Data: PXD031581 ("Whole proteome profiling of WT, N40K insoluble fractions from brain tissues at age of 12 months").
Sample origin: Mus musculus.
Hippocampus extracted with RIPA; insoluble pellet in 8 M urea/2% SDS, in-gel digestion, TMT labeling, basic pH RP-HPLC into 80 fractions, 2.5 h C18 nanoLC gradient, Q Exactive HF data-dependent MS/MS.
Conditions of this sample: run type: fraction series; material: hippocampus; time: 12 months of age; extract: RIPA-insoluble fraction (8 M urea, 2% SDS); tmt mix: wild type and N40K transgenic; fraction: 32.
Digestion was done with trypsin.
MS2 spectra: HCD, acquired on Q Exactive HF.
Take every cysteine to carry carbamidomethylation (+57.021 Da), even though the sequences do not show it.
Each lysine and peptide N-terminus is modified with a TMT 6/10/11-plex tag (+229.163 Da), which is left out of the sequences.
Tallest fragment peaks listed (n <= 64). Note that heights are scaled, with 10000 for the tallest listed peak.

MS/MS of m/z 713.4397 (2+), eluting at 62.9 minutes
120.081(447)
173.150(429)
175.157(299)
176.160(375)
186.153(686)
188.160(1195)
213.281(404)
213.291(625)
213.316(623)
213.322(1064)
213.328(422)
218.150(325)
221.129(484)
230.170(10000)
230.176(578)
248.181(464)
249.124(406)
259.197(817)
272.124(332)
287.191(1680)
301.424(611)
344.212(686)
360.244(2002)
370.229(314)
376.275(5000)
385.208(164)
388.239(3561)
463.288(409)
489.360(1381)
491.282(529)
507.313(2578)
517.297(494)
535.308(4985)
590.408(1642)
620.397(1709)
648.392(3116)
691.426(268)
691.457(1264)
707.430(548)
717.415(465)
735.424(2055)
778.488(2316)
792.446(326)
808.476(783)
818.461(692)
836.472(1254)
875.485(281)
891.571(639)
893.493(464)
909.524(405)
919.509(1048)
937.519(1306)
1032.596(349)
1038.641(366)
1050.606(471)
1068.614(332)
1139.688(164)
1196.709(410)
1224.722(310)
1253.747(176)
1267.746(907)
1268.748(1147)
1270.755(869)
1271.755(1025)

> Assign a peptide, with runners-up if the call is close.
{"GTFLSTTLK": "almost certain"}

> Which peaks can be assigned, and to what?
imm F 120.081, int(TF-CO) 221.129, tag ion 230.170, int(TF) 249.124, a(1) 259.197, b(1) 287.191, a(2) 360.244, b(2)-H2O 370.229, y(1) 376.275, b(2) 388.239, y(2) 489.360, a(3) 507.313, b(3)-H2O 517.297, b(3) 535.308, y(3) 590.408, a(4) 620.397, b(4) 648.392, y(4) 691.457, a(5) 707.430, b(5)-H2O 717.415, b(5) 735.424, y(5) 778.488, a(6) 808.476, b(6)-H2O 818.461, b(6) 836.472, y(6) 891.571, a(7) 909.524, b(7)-H2O 919.509, b(7) 937.519, b(8)-H2O 1032.596, y(7) 1038.641, b(8) 1050.606, y(8) 1139.688

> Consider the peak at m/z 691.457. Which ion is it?
The identity of the m/z 691.457 peak is y(4): the last 4 residues (TTLK), charge 1+.

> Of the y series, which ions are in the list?
y1, y2, y3, y4, y5, y6, y7 and y8.

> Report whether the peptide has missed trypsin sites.
The peptide contains none.